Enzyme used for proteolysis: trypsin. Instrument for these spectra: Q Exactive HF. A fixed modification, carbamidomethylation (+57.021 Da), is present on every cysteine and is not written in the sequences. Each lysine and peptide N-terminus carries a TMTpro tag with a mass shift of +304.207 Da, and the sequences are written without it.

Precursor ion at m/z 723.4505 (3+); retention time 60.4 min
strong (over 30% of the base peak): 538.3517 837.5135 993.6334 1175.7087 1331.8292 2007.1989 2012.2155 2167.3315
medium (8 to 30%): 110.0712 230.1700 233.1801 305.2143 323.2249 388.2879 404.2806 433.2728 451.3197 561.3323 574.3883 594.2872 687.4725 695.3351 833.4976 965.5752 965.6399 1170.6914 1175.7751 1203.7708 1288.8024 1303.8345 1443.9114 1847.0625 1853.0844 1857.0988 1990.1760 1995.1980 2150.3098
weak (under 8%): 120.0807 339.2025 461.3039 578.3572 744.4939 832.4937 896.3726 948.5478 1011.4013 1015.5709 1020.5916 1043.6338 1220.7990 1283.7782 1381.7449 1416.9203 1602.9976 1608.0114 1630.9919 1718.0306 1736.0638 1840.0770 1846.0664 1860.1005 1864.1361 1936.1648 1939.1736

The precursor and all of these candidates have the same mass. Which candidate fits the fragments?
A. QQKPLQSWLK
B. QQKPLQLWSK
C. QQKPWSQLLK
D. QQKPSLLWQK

The answer is B, QQKPLQLWSK. Matched ions (b and y): 12 for A, 14 for B, 8 for C and 8 for D.

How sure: 0.99
Fragment annotation:
- y1, 451.3197
- y2, 538.3517
- y4, 837.5135
- y5, 965.5752
- y7, 1175.7087
- y8, 1608.0114
- y9, 1736.0638
- b1, 433.2728
- b2, 561.3323
- b3, 993.6334
- b5, 1203.7708
- b6, 1331.8292
- b8, 1630.9919
- b9, 1718.0306
- y5-NH3, 948.5478
- a3, 965.6399
- a5, 1175.7751
- a6, 1303.8345
- a8, 1602.9976
- int. PLQ, 339.2025
- whole tag, 305.2143